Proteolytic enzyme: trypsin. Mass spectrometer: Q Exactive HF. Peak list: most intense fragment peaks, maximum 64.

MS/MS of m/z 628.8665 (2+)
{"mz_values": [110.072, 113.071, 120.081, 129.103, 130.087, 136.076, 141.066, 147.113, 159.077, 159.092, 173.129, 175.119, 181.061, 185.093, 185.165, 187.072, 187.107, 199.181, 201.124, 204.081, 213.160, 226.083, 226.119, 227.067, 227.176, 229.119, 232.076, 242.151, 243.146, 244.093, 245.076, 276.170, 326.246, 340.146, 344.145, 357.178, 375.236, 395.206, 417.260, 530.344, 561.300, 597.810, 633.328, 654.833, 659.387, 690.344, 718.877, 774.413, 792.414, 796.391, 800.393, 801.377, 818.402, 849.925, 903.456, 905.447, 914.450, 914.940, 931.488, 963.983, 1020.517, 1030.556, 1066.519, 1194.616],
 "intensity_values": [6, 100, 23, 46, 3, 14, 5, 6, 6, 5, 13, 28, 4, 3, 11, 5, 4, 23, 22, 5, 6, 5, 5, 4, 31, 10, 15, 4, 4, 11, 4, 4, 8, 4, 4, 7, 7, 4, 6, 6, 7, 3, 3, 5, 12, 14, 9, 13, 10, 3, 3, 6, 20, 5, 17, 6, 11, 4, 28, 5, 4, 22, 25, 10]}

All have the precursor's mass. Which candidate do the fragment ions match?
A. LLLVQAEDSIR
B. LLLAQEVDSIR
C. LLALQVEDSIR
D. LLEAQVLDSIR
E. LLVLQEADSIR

Option E. Per candidate, the matched b and y ions number 6 for A, 4 for B, 4 for C, 4 for D and 9 for E.

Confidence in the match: 0.99
Ions assigned: 175.12 is y1+ | 199.18 is a2+ | 227.18 is b2+ | 326.25 is b3+ | 375.24 is y3+ | 561.30 is y5+ | 690.34 is y6+ | 800.39 is y7-H2O+ | 801.38 is y7-NH3+ | 818.40 is y7+ | 931.49 is y8+ | 1030.56 is y9+